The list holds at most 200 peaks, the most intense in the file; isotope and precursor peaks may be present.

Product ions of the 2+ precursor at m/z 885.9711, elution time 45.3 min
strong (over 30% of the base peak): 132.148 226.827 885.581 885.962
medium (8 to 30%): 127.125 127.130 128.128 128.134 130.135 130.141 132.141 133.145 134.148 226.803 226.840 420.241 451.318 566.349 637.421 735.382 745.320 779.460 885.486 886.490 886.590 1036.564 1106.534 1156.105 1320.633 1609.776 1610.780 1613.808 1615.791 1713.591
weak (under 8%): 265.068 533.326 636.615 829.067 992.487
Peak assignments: {"451.318": "y1 +K[+304.2071]", "566.349": "y2 +D", "779.460": "y4 +NV", "1036.564": "y6 +QE", "420.241": "b1 +[+304.2071]-D", "533.326": "b2 +I", "735.382": "b4 +SD", "992.487": "b6 +QE", "1106.534": "b7 +N", "1320.633": "b9 +VD", "127.125": "reporter ion", "127.130": "reporter ion", "128.128": "reporter ion", "128.134": "reporter ion", "130.135": "reporter ion", "130.141": "reporter ion", "132.141": "reporter ion", "132.148": "reporter ion", "133.145": "reporter ion", "134.148": "reporter ion"}
Possible identities:
- [+304.2071]-DISDQENVDK[+304.2071] (99%)
Precursor error: -0.9 ppm; Cleavages seen: 7 of 9; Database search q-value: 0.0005; Protein: Uncharacterized protein (Bd3582, Q6MHG3); Position in protein: 103-112; Species: Bdellovibrio bacteriovorus

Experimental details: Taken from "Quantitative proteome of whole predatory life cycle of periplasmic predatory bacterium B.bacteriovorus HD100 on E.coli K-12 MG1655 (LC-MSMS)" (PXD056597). Source organism: Bdellovibrio bacteriovorus HD100. Sample conditions: strain: HD100 and K-12 MG1655; material: cell pellet; genotype: wild type; medium: Ca/HEPES buffer. Digested with trypsin. Instrument for these spectra: Orbitrap Fusion Lumos.